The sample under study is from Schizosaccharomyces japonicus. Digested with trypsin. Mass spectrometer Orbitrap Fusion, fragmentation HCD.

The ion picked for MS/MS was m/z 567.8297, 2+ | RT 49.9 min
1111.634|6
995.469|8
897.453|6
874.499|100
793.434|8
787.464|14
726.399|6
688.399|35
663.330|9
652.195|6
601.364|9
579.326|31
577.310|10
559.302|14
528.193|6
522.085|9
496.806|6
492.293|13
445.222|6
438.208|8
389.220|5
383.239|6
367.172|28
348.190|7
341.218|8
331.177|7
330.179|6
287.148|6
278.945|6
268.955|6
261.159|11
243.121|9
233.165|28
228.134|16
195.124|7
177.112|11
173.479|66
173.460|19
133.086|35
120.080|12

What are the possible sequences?
FISVSVLVDR
Confidence: almost certain, 99%

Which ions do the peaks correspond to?
389.220 y3; 601.364 y5; 688.399 y6; 787.464 y7; 874.499 y8; 261.159 b2; 348.190 b3; 330.179 b3-H2O; 233.165 a2; 120.080 imm. F

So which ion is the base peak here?
The peak at m/z 874.499 is the ion y8, which here means the last 8 residues (SVSVLVDR), charge 1+.

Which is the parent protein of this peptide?
40S ribosomal protein S25 (rps25, B6K7G2), residues 39 to 48.